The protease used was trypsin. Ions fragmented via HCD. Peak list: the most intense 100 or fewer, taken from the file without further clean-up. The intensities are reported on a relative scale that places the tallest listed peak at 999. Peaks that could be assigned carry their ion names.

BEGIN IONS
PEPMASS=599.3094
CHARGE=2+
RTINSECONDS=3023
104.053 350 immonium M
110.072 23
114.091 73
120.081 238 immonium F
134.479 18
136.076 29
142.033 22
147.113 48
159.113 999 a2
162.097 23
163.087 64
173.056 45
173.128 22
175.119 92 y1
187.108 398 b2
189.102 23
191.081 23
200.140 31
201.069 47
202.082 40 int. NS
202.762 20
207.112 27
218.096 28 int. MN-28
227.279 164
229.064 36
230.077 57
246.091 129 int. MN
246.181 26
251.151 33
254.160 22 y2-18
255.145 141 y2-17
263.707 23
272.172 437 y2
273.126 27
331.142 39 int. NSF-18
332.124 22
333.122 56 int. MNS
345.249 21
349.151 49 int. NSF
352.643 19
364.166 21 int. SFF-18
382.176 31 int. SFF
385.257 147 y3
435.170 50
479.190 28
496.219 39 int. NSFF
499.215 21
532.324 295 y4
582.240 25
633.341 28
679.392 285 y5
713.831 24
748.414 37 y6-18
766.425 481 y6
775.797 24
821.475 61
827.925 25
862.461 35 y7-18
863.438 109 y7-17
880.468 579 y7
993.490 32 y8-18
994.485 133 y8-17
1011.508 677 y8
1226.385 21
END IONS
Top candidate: SVMNSFFIPR
Conf.: 0.99
Runners-up: none in contention
Chemical formula: C55H84N14O14S | Precursor mass error: +2.5 ppm | Measured neutral mass: 1196.604 Da | Peptide ends: one end was not made by the enzyme | Order not fixed by the main ion series: S1-V2